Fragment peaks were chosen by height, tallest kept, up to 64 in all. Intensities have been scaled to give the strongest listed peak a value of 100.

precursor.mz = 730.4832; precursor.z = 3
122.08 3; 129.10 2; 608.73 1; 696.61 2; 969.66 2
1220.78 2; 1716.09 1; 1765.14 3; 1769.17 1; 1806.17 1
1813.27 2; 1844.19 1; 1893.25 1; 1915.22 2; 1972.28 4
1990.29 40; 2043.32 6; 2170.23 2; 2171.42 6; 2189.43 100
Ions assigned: 969.66 y9; 1765.14 y17; 1893.25 y18; 1990.29 y19; 1220.78 b12; 1716.09 b17; 1915.22 b19; 2043.32 b20; 129.10 y1-H2O; 1972.28 y19-H2O; 2189.43 parent
Candidate peptides:
* AKPKTAKPKAAKPKKAAAKKK - 90%
PTMs: none | Chemical formula: C100H185N31O23 | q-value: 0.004 | Protein match: H1.4 linker histone, cluster member (H1-4, G3MWV5) | Position in protein: 199-219 | Species: Bos taurus | Order not shown by the fragments: A1-K2, T5-K12, P13-A17, A18-K19

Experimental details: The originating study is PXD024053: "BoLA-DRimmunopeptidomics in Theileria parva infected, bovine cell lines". Sample origin: Bos taurus. The spectra come from peptides that were not subjected to protease digestion.